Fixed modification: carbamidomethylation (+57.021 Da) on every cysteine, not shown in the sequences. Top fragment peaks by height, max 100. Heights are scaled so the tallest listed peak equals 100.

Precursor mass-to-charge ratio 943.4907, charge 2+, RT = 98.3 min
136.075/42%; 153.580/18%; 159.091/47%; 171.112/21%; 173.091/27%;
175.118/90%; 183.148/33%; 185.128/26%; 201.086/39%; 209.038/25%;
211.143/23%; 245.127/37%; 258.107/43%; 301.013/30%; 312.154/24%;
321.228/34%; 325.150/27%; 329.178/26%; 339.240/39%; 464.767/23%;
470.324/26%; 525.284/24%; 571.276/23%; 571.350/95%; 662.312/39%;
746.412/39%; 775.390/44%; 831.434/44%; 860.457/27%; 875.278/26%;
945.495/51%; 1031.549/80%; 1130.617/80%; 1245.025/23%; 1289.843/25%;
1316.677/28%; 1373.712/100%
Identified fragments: y1 175.118 | y5 571.350 | y7 831.434 | y9 1031.549 | y10 1130.617 | y12 1373.712 | b2 201.086 | b3 258.107 | a2 173.091 | imm. W 159.091
Peptide call: AEGVGVGWVSIMEPSVLR
Estimated probability: 99%
Not ruled out: none
Share of listed intensity explained: 44%; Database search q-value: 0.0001; Organism: Nitrospira moscoviensis

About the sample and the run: Taxon: Nitrospira moscoviensis. Protease used: trypsin. Measurements were performed with Q Exactive as the instrument.